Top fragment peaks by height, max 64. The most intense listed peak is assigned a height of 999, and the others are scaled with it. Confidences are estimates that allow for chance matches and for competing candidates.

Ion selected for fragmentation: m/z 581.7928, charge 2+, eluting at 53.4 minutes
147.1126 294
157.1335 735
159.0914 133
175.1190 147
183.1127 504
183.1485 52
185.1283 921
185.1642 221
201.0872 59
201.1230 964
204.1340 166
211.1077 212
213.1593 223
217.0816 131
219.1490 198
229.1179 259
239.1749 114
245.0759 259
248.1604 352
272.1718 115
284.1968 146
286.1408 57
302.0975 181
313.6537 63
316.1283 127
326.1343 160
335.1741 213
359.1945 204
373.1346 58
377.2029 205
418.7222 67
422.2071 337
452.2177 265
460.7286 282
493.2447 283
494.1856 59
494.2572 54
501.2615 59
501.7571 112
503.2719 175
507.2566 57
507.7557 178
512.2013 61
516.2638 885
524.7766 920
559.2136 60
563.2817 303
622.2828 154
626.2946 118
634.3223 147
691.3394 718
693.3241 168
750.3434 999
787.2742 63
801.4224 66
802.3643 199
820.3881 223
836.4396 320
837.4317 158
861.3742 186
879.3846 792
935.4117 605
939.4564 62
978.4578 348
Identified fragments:
| m/z | ion |
|---|---|
| 147.1126 | y1 +K |
| 204.1340 | y2 +G |
| 335.1741 | y3 +M |
| 422.2071 | y4 +S |
| 493.2447 | y5 +A |
| 622.2828 | y6 +E |
| 693.3241 | y7 +A |
| 750.3434 | y8 +G |
| 879.3846 | y9 +E |
| 978.4578 | y10 +V |
| 185.1283 | b2 +AL |
| 284.1968 | b3 +V |
| 861.3742 | y9-18 |
| 157.1335 | a2 |
| 286.1408 | internal-VEG |
Call: ALVEGAEASMGK (almost certain, 99%)
Molecular formula: C48H83N13O18S
Monoisotopic mass: 1161.5700 Da
Error: +0.9 ppm
Intensity explained: 34%
Bond coverage: 10 of 11
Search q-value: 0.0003
From protein: RNA binding motif protein 19 (Rbm19, A0ABK0LLW4)
Protein positions: 748-759
Species: Rattus norvegicus

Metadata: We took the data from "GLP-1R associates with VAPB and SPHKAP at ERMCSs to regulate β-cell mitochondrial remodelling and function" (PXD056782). This sample is of Rattus norvegicus origin. The sample: material: beta cell line (insulinoma cells); extract: anti-FLAG co-immunoprecipitate, on-bead tryptic digest. Proteins were digested with trypsin. Setup: Q Exactive, HCD.